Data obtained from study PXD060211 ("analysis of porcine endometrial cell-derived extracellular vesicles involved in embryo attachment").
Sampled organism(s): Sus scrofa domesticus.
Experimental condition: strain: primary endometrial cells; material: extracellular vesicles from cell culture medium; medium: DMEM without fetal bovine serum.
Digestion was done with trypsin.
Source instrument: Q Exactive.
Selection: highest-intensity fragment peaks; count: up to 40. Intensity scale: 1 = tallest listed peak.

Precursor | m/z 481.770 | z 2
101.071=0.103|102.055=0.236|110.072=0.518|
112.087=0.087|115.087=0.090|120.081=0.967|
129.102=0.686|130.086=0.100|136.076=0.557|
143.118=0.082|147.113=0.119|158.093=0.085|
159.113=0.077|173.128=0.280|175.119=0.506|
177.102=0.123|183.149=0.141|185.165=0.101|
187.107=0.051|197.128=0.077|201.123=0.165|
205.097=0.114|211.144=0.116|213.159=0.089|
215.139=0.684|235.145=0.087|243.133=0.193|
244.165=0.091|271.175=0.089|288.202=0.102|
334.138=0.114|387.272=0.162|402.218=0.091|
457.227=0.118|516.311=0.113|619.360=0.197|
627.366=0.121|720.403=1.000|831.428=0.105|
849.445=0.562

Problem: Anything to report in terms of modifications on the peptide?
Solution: The answer is no.

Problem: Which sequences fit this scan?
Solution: IEGFEVLR
Est. probability: 99%

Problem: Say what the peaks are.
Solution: 720.403 (y6), 120.081 (F immonium), 215.139 (a2), 849.445 (y7), 175.119 (y1), 102.055 (E immonium), 243.133 (b2), 387.272 (y3), 177.102 (int. GF-CO), 205.097 (int. GF), 334.138 (int. EGF), 516.311 (y4), 831.428 (y7-H2O), 288.202 (y2), 185.165 (int. VL-CO), 213.159 (int. VL), 271.175 (y2-NH3), 112.087 (R-NH3 immonium), 158.093 (y1-NH3)

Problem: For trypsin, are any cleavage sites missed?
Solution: The peptide contains none.

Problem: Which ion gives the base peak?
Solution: The signal at m/z 720.403 is annotated y6: the last 6 residues (GFEVLR), charge 1+.

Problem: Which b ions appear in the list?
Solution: b2.

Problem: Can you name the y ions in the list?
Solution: y1, y2, y3, y4, y6 and y7.